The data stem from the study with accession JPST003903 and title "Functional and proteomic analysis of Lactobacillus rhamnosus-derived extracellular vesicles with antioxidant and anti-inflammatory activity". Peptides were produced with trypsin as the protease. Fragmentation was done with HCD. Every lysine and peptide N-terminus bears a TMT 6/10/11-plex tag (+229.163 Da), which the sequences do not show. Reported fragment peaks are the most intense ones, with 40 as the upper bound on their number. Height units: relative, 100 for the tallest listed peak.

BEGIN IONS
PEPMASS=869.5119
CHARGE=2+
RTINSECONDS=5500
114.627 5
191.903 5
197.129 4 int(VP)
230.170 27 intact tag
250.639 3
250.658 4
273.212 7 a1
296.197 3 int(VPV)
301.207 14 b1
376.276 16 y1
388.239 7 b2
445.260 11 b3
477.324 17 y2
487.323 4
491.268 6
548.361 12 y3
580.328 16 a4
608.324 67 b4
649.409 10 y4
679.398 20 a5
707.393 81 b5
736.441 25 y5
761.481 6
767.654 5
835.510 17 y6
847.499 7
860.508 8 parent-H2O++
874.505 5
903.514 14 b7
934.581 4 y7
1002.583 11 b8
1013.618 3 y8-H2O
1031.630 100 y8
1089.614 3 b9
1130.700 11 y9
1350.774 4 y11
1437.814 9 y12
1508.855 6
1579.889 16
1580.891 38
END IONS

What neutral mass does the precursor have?
By the relation M = (m/z − 1.00728) × 2, M is 1737.009 Da.

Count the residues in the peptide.
A total of 13 residues.

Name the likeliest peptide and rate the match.
ASGYVPVVSTATK (prob. 99%)